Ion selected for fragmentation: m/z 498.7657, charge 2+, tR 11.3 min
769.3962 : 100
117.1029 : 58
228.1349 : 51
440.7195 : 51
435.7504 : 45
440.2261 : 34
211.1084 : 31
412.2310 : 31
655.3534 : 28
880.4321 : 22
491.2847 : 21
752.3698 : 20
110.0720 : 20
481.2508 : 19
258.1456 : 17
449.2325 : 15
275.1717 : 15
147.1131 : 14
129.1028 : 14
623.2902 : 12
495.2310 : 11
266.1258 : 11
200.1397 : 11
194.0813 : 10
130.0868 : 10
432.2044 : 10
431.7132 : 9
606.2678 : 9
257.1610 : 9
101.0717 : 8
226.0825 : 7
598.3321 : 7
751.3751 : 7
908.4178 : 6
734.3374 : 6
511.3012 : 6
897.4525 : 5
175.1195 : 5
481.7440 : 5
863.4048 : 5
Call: VQNGSVHQK
Est. probability: 0.99
Mods: none; Monoisotopic mass: 995.5148 Da; Precursor mass error: +2.0 ppm; Intensity explained: 68%; Backbone bonds with an ion: 8 of 8; Observed mass: 995.517 Da; Stretches of unproven order: none
Peaks accounted for:
769.3962 : 100 = y7
117.1029 : 58 = unknown
228.1349 : 51 = b2
440.7195 : 51 = y8-NH3++
435.7504 : 45 = unknown
440.2261 : 34 = y8-H2O++
211.1084 : 31 = b2-NH3
412.2310 : 31 = y3
655.3534 : 28 = y6
880.4321 : 22 = y8-NH3
491.2847 : 21 = unknown
752.3698 : 20 = y7-NH3
110.0720 : 20 = imm H
481.2508 : 19 = unknown
258.1456 : 17 = y2-NH3
449.2325 : 15 = y8++
275.1717 : 15 = y2
147.1131 : 14 = y1
129.1028 : 14 = y1-H2O
623.2902 : 12 = unknown
495.2310 : 11 = unknown
266.1258 : 11 = HQ internal
200.1397 : 11 = a2
194.0813 : 10 = unknown
130.0868 : 10 = y1-NH3
432.2044 : 10 = unknown
431.7132 : 9 = unknown
606.2678 : 9 = unknown
257.1610 : 9 = y2-H2O
101.0717 : 8 = imm Q
226.0825 : 7 = unknown
598.3321 : 7 = y5
751.3751 : 7 = unknown
908.4178 : 6 = unknown
734.3374 : 6 = unknown
511.3012 : 6 = y4
897.4525 : 5 = y8
175.1195 : 5 = unknown
481.7440 : 5 = unknown
863.4048 : 5 = unknown

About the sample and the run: Taxonomy: Homo sapiens. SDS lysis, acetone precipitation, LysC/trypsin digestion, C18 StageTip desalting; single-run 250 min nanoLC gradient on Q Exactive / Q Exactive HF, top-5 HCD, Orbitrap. Recorded for this sample: material: cell line; strain: IGROV1. Peptides were produced with trypsin as the protease. The fragmentation method was HCD.